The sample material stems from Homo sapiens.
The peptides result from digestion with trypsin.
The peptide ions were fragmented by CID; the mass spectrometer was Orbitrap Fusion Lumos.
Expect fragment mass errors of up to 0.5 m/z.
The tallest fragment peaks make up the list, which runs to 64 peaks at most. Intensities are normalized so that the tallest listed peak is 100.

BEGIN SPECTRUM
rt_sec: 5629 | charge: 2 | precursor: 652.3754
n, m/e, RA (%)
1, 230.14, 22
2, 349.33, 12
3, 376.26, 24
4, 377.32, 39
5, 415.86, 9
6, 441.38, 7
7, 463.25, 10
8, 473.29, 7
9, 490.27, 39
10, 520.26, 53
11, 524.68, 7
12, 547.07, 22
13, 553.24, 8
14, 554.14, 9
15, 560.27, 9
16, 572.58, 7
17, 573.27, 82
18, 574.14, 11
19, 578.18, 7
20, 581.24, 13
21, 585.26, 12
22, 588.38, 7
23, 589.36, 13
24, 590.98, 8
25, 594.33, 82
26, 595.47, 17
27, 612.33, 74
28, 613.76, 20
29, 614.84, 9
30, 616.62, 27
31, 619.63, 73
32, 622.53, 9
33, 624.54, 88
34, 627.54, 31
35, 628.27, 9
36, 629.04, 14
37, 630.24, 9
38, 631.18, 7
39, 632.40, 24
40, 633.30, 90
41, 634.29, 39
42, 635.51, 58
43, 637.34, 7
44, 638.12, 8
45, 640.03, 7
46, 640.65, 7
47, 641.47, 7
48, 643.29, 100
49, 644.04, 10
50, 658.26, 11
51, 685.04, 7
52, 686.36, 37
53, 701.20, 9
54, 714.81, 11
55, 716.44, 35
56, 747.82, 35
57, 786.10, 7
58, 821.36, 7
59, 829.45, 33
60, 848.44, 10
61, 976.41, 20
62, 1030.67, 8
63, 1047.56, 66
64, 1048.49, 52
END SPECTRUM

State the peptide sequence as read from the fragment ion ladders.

Precursor neutral mass is 1302.736 Da (m/z 652.3754, charge state 2+).

The y ions, taken from the C-terminus, build up from water plus a proton (19.018):
y1 376.26: +357.24 = K(+229.16)
y2 463.25: +86.99 = S
y3 520.26: +57.01 = G
y4 633.30: +113.04 = L/I
Remaining mass between the last y ion and MH+: 670.44 = an unresolved gap

The b series goes from the N-terminus, and its starting value is a proton (1.007):
b1 377.32: +376.31 = F with the terminal +229.16
b2 490.27: +112.95 = L/I

Across the two ladders, b 490.27 to the complement of y 633.30: 181.18 = an unresolved gap

From these steps alone: (+229.16)-FL<gap 181.18>LGSK(+229.16). Any L could be I.

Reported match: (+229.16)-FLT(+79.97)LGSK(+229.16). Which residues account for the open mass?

T(+79.97) accounts for the 181.18 gap (calc. 181.014).
The whole peptide comes to 1302.735 Da, against 1302.736 measured.

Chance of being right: 99%
Interpreted peaks:
  376.26 y1
  463.25 y2
  520.26 y3
  633.30 y4
  377.32 b1
  490.27 b2
  716.44 y5-H3PO4
  829.45 y6-H3PO4
  473.29 b2-NH3
  573.27 b3-H3PO4
  686.36 b4-H3PO4
  349.33 a1
  574.14 b3-H3PO4+i
  634.29 y4+i